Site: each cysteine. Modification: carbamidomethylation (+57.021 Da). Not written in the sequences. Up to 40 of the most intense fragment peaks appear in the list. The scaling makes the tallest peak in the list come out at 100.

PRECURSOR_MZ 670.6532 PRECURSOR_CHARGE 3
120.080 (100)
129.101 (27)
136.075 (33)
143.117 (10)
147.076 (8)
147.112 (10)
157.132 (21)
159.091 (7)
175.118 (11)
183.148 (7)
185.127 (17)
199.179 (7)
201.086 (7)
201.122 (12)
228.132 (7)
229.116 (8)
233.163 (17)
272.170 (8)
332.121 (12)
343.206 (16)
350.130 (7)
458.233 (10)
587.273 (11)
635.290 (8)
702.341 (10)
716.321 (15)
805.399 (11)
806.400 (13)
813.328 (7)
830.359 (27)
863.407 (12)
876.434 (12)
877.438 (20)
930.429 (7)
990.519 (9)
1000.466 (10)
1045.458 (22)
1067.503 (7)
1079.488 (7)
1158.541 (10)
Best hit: DLKDYVEFGLNEEDAPR
ID confidence: confident
Monoisotopic mass: 2008.9378 Da | Mass error: -0.0 ppm | Explained intensity: 52% | Bonds covered: 12 of 16 | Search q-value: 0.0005 | Neutral mass: 2008.938 Da | Termini: one end was not made by the enzyme | Stretches of unproven order: D1-L2, K3-Y5, V6-E7
Fragment assignments: imm. F = 120.080, imm. Y = 136.075, y1 = 175.118, a2 = 201.122, internal LN = 228.132, b2 = 229.116, y2 = 272.170, y3 = 343.206, y4 = 458.233, y5 = 587.273, b5 = 635.290, y6 = 716.321, y7-NH3 = 813.328, y7 = 830.359, b7 = 863.407, y9 = 1000.466, b9 = 1067.503

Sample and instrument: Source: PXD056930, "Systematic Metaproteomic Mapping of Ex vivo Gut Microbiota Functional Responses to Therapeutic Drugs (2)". Sample conditions: organism: human gut metagenome; material: feces (ex vivo cultured gut microbiota). Digestion protease: trypsin. Instrument = Orbitrap Exploris 480; fragmentation = HCD.